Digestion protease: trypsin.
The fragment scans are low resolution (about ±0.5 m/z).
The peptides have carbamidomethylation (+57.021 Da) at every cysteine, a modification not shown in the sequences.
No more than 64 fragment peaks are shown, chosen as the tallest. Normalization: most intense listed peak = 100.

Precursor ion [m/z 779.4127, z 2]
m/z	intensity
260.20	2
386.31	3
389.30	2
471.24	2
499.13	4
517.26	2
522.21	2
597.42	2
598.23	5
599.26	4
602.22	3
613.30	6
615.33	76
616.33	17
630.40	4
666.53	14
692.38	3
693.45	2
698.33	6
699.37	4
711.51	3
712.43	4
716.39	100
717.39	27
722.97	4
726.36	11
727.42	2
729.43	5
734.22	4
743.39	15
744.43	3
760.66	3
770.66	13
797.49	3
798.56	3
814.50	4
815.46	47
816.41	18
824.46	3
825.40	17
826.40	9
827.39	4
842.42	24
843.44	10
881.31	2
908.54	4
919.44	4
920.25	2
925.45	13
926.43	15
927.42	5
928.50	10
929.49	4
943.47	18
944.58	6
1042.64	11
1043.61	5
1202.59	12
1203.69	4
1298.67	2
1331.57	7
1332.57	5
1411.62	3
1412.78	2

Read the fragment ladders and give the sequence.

The precursor's neutral mass is 1556.811 Da, given m/z 779.4127 and charge 2+.

Series: y; read from: C-terminus; start: water plus a proton (19.018):
y2 260.20: +241.18 = a gap that fits K/Q + L/I (order open)
y3 389.30: +129.10 = E
y5 615.33: +226.03 = a gap that fits E + P, or L/I + L/I (order open)
y6 716.39: +101.06 = T
y7 815.46: +99.07 = V
y8 928.50: +113.04 = L/I
y9 1042.64: +114.14 = N
y10 1202.59: +159.95 = C(+57.02)
y11 1331.57: +128.98 = E
What remains between the final y ion and the whole peptide (MH+)? 226.25 = a gap that fits E + P, or L/I + L/I (order open)

The b series goes from the N-terminus, and its starting value is a proton (1.007):
b(n) 630.40: +629.39 = residues not identified by this step
b(n) 743.39: +112.99 = L/I
b(n) 842.42: +99.03 = V
b(n) 943.47: +101.05 = T
b(n) 1298.67: +355.20 = residues not identified by this step
b(n) 1411.62: +112.95 = L/I
Remainder from the last b ion to MH+ minus water: 128.19 = K/Q

These steps get as far as {226.25}ECNLVT{226.03}EL(K/Q), leaving the gaps open. L = Leu or Ile.

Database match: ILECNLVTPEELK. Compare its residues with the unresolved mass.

Gap 226.25 -> IL (226.168)
Gap 226.03 -> PE (226.095)
Peptide mass: 1556.812 Da (calculated).

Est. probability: 99%
Explained peaks:
* 260.20 = y2
* 389.30 = y3
* 598.23 = y5-NH3
* 613.30 = b5-NH3
* 615.33 = y5
* 616.33 = y5 13C
* 630.40 = b5
* 666.53 = y11(2+)
* 698.33 = y6-H2O
* 716.39 = y6
* 717.39 = y6 13C
* 722.97 = y12(2+)
* 726.36 = b6-NH3
* 727.42 = b6-NH3 13C
* 743.39 = b6
* 744.43 = b6 13C
* 770.66 = parent-H2O(2+)
* 797.49 = y7-H2O
* 814.50 = a7
* 815.46 = y7
* 816.41 = y7 13C
* 824.46 = b7-H2O
* 825.40 = b7-NH3
* 826.40 = b7-NH3 13C
* 842.42 = b7
* 843.44 = b7 13C
* 925.45 = b8-H2O
* 926.43 = b8-NH3
* 927.42 = b8-NH3 13C
* 928.50 = y8
* 929.49 = y8 13C
* 943.47 = b8
* 944.58 = b8 13C
* 1042.64 = y9
* 1043.61 = y9 13C
* 1202.59 = y10
* 1203.69 = y10 13C
* 1298.67 = b11
* 1331.57 = y11
* 1332.57 = y11 13C
* 1411.62 = b12
* 1412.78 = b12 13C